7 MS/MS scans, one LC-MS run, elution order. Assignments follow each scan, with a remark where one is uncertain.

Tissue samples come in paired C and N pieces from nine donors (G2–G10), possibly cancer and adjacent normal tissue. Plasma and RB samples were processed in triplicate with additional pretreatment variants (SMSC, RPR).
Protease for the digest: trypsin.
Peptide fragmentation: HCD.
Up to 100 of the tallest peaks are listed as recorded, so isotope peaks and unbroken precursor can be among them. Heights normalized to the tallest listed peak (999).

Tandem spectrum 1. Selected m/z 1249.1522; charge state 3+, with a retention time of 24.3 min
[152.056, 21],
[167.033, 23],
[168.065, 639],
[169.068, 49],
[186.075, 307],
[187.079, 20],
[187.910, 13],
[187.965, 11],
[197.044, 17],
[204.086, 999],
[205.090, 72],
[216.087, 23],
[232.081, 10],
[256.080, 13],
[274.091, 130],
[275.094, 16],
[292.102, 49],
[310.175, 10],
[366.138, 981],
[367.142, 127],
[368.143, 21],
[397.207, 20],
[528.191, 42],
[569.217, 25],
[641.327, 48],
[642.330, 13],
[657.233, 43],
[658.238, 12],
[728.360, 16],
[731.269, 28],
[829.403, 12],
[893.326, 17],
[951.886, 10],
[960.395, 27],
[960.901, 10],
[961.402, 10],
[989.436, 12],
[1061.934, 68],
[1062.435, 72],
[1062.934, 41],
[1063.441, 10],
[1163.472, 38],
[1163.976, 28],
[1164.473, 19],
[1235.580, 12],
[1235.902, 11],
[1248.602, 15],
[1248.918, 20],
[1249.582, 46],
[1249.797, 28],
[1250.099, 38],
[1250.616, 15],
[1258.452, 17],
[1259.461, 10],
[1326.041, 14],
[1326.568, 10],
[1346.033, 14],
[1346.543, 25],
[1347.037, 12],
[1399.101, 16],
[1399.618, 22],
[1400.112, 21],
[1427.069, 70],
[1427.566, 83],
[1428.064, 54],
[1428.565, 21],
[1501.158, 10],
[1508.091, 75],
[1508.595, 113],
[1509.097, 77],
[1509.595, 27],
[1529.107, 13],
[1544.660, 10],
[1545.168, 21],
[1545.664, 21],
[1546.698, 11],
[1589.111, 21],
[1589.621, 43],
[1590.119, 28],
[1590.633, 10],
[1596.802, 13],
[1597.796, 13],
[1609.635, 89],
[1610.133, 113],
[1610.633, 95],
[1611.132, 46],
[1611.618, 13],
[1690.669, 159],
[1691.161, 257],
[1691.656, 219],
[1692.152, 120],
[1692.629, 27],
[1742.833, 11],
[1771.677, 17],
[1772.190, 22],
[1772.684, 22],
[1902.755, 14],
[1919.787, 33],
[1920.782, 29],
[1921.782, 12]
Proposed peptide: NPC(cam)TSEQNC(cam)TSPFSYK carrying about 1826 Da of N-glycan of unsettled composition
P(correct): 0.90
Competing matches: -
What each peak is:
168.065 oxonium HexNAc-2H2O
169.068 oxonium HexNAc-2H2O 13C
186.075 oxonium HexNAc-H2O
187.079 oxonium HexNAc-H2O 13C
204.086 oxonium HexNAc
205.090 oxonium HexNAc 13C
310.175 y(2)
366.138 oxonium HexHexNAc
367.142 oxonium HexHexNAc 13C
368.143 oxonium HexHexNAc 13C2
397.207 y(3)
528.191 oxonium Hex2HexNAc
641.327 y(5)
642.330 y(5) 13C
728.360 y(6)
829.403 y(7)
960.395 Y0++
960.901 Y0++ 13C
961.402 Y0++ 13C2
989.436 y(8)
1061.934 Y1++
1062.435 Y1++ 13C
1062.934 Y1++ 13C2
1063.441 Y1++ 13C3
1163.472 Y2++
1163.976 Y2++ 13C
1164.473 Y2++ 13C2
1690.669 y(14)-H2O
1919.787 Y0
1920.782 Y0 13C
1921.782 Y0 13C2

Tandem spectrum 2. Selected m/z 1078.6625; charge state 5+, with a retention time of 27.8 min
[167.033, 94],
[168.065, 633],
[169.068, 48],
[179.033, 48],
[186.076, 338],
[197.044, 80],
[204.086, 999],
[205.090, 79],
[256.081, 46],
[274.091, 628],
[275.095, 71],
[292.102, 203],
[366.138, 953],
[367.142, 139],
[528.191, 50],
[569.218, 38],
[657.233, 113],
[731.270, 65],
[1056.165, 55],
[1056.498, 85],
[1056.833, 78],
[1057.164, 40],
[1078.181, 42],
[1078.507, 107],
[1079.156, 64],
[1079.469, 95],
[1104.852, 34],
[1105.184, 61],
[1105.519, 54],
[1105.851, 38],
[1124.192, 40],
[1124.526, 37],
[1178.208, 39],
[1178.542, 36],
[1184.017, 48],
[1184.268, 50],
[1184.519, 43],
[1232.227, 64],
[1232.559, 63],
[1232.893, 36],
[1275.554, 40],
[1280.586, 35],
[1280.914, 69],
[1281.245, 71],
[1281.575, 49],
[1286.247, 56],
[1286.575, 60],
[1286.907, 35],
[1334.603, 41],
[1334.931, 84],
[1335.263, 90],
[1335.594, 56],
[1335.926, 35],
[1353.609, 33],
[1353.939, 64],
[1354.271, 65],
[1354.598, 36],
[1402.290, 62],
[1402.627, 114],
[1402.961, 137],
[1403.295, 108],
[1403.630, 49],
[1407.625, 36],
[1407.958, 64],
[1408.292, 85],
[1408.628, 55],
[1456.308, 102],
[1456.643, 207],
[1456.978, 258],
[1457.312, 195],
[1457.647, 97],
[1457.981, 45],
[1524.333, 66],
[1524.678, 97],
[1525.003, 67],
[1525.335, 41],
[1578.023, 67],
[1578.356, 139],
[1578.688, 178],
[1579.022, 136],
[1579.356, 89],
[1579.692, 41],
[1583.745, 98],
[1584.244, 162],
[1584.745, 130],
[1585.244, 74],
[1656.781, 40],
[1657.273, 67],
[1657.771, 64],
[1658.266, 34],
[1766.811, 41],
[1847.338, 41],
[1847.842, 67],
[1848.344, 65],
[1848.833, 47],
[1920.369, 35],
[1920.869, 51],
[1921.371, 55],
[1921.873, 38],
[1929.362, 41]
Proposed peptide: no peptide assigned

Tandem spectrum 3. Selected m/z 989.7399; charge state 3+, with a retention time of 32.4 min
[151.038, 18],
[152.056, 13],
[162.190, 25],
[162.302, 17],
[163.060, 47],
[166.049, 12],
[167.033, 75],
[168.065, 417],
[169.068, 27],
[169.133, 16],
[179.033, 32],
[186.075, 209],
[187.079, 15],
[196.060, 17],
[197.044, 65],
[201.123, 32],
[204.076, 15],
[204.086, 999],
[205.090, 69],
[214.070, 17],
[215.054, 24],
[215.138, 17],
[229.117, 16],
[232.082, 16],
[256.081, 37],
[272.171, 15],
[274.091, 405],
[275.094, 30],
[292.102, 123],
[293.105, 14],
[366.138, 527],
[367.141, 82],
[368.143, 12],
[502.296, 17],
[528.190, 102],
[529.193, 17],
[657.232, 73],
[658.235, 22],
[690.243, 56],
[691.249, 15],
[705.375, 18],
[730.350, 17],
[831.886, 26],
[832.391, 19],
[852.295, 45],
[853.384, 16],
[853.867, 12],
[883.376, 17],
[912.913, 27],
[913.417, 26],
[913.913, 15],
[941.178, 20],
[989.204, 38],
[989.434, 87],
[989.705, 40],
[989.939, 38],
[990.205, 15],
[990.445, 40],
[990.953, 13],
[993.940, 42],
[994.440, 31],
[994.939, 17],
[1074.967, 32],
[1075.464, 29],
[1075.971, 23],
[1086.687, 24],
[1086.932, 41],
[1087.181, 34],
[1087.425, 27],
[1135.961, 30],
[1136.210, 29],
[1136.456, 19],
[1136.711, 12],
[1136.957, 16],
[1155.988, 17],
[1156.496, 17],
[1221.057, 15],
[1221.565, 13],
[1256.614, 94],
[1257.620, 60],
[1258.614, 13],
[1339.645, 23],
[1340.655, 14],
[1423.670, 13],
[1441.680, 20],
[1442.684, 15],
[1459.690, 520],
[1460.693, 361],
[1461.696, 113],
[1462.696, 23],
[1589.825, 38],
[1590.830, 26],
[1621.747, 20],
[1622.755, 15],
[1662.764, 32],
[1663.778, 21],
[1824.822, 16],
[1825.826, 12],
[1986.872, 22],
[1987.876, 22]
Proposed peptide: DIYTFDGALN(HexNAc3Hex5NeuAc1)K
P(correct): 0.90
Competing matches: -
Elemental formula: C122H191N17O67
Precursor mass error: -2.8 ppm
What each peak is:
168.065 oxonium HexNAc-2H2O
169.068 oxonium HexNAc-2H2O 13C
186.075 oxonium HexNAc-H2O
187.079 oxonium HexNAc-H2O 13C
201.123 a(2)
204.086 oxonium HexNAc
205.090 oxonium HexNAc 13C
229.117 b(2)
274.091 oxonium NeuAc-H2O
275.094 oxonium NeuAc-H2O 13C
292.102 oxonium NeuAc
293.105 oxonium NeuAc 13C
366.138 oxonium HexHexNAc
367.141 oxonium HexHexNAc 13C
368.143 oxonium HexHexNAc 13C2
502.296 y(5)
528.190 oxonium Hex2HexNAc
529.193 oxonium Hex2HexNAc 13C
657.232 oxonium HexHexNAcNeuAc
658.235 oxonium HexHexNAcNeuAc 13C
730.350 Y1++
831.886 Y2++
832.391 Y2++ 13C
883.376 b(8)
912.913 Y3++
913.417 Y3++ 13C
913.913 Y3++ 13C2
993.940 Y4++
994.440 Y4++ 13C
994.939 Y4++ 13C2
1074.967 Y5++
1075.464 Y5++ 13C
1075.971 Y5++ 13C2
1256.614 Y0
1257.620 Y0 13C
1258.614 Y0 13C2
1459.690 Y1
1460.693 Y1 13C
1461.696 Y1 13C2
1462.696 Y1 13C3
1662.764 Y2
1663.778 Y2 13C
1824.822 Y3
1825.826 Y3 13C
1986.872 Y4
1987.876 Y4 13C

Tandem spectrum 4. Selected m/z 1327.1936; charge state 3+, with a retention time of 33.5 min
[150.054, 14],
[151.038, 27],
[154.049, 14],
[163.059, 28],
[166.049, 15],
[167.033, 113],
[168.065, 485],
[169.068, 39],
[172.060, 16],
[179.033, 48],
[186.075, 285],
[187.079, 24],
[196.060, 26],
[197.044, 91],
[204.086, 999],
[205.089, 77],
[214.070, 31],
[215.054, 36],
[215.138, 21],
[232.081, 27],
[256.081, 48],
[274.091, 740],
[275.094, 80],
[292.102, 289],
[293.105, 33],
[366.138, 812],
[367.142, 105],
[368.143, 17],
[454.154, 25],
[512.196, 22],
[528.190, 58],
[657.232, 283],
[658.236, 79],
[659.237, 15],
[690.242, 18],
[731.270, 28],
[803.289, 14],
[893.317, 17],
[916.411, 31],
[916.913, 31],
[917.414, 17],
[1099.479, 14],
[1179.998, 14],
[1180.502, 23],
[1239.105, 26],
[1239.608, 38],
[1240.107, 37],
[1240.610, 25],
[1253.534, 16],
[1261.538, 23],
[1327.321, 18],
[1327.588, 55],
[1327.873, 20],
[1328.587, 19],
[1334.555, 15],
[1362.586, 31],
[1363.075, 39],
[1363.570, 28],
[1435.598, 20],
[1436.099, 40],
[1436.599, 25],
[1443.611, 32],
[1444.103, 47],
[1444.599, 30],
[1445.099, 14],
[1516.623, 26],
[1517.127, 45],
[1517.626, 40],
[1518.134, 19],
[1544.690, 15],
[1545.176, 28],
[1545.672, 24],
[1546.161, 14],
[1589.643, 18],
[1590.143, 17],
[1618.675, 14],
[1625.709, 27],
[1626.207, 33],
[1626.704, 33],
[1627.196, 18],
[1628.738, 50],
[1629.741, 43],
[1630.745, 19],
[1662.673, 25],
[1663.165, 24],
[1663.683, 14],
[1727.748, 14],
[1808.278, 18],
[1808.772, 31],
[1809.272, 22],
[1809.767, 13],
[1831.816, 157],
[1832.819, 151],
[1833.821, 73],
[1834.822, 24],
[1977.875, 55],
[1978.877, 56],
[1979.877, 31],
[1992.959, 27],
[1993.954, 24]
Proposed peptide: no confident match

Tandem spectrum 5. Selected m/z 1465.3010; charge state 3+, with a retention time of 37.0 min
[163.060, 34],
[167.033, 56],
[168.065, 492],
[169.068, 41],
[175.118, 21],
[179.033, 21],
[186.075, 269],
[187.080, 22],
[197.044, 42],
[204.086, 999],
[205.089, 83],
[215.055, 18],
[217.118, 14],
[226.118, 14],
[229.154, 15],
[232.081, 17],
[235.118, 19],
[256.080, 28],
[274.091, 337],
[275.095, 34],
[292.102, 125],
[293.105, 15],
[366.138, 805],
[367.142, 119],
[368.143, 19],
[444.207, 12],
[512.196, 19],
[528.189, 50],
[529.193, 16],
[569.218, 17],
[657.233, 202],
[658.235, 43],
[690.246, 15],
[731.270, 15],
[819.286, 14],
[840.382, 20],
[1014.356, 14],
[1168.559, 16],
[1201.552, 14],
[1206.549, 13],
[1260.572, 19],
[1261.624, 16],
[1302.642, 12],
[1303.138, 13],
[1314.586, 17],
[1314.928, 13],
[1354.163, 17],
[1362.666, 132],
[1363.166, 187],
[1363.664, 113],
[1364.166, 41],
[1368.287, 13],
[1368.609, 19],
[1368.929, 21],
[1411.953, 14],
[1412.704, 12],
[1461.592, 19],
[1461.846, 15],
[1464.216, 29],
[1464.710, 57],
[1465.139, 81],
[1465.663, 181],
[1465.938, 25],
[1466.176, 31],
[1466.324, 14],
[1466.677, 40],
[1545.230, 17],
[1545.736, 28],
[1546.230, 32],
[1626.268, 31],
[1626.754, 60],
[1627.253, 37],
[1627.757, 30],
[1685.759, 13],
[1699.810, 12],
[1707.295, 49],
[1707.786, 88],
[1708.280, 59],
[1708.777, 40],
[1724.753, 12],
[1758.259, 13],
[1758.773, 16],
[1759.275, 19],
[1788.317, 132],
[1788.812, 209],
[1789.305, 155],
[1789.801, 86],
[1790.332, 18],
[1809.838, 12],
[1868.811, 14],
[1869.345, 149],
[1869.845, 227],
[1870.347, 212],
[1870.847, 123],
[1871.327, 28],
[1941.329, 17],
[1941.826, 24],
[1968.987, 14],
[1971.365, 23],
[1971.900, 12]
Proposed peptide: GLVMNYPHITNLTNLGQSTEYR with an N-glycan of about 1873 Da, composition not settled
P(correct): 0.90
Competing matches: -
What each peak is:
168.065 oxonium HexNAc-2H2O
169.068 oxonium HexNAc-2H2O 13C
175.118 y(1)
186.075 oxonium HexNAc-H2O
187.080 oxonium HexNAc-H2O 13C
204.086 oxonium HexNAc
205.089 oxonium HexNAc 13C
235.118 internal-PH
274.091 oxonium NeuAc-H2O
275.095 oxonium NeuAc-H2O 13C
292.102 oxonium NeuAc
293.105 oxonium NeuAc 13C
366.138 oxonium HexHexNAc
367.142 oxonium HexHexNAc 13C
368.143 oxonium HexHexNAc 13C2
528.189 oxonium Hex2HexNAc
529.193 oxonium Hex2HexNAc 13C
657.233 oxonium HexHexNAcNeuAc
658.235 oxonium HexHexNAcNeuAc 13C
840.382 y(7)
1168.559 y(10)
1362.666 Y1++
1363.166 Y1++ 13C
1363.664 Y1++ 13C2
1364.166 Y1++ 13C3
1545.230 Y3++
1545.736 Y3++ 13C
1546.230 Y3++ 13C2
1626.268 Y4++
1707.295 Y5++
1707.786 Y5++ 13C
1708.280 Y5++ 13C2
1708.777 Y5++ 13C3

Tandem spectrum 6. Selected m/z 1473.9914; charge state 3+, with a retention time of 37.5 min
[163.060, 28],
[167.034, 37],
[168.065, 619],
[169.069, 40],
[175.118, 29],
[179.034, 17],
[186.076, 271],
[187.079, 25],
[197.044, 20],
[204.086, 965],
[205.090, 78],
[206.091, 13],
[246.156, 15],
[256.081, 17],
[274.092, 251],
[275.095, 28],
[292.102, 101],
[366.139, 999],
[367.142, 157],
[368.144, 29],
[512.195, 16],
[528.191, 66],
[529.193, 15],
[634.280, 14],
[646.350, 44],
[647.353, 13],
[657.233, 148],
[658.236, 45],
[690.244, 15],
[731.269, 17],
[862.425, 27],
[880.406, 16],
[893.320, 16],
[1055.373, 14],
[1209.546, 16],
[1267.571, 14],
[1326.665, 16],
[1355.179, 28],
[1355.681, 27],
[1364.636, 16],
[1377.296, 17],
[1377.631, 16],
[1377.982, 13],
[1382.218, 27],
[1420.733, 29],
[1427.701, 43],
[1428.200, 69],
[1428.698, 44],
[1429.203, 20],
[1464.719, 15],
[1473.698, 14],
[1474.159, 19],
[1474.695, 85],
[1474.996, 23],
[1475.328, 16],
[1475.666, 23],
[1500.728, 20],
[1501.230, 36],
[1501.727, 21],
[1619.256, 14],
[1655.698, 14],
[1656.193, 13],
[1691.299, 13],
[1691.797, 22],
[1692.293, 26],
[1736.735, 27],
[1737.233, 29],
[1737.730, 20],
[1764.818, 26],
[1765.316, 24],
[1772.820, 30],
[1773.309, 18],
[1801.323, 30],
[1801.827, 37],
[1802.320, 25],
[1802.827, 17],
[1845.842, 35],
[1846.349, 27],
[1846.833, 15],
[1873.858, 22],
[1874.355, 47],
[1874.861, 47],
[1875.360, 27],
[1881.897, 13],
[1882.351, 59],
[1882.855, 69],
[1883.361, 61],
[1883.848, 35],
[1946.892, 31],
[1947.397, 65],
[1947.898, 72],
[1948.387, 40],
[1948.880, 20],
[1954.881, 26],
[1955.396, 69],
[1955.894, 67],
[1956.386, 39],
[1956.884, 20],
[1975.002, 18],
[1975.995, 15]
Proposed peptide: no peptide assigned

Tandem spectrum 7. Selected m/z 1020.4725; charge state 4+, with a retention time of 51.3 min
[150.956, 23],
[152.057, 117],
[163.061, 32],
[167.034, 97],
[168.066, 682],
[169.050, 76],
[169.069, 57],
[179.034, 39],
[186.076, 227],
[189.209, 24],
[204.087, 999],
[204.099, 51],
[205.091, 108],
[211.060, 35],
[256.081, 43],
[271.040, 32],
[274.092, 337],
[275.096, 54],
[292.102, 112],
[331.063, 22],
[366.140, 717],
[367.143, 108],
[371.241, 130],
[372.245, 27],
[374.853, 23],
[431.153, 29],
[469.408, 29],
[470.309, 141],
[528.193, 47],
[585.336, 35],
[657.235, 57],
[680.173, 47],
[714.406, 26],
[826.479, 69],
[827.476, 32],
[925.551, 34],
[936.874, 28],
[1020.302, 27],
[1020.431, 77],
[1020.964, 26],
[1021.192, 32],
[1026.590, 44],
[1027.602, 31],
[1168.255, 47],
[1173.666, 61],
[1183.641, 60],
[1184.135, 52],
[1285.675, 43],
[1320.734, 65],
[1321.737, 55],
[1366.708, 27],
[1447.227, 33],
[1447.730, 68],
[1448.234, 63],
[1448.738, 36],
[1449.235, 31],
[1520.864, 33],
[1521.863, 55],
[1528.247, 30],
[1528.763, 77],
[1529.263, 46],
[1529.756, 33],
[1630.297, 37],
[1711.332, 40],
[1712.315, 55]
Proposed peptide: VSN(HexNAc4Hex5NeuAc1)QTLSLFFTVLQDVPVR isolated at M+2
P(correct): 0.90
Competing matches: -
Elemental formula: C172H278N30O82
What each peak is:
168.066 oxonium HexNAc-2H2O
169.069 oxonium HexNAc-2H2O 13C
186.076 oxonium HexNAc-H2O
204.087 oxonium HexNAc
205.091 oxonium HexNAc 13C
274.092 oxonium NeuAc-H2O
275.096 oxonium NeuAc-H2O 13C
292.102 oxonium NeuAc
366.140 oxonium HexHexNAc
367.143 oxonium HexHexNAc 13C
371.241 y(3)
372.245 y(3) 13C
470.309 y(4)
528.193 oxonium Hex2HexNAc
585.336 y(5)
657.235 oxonium HexHexNAcNeuAc
826.479 y(7)
827.476 y(7) 13C
925.551 y(8)
1026.590 y(9)
1173.666 y(10)
1183.641 Y1++
1184.135 Y1++ 13C
1320.734 y(11)
1321.737 y(11) 13C
1447.227 Y4++
1447.730 Y4++ 13C
1448.234 Y4++ 13C2
1448.738 Y4++ 13C3
1520.864 y(13)
1521.863 y(13) 13C
1528.247 Y5++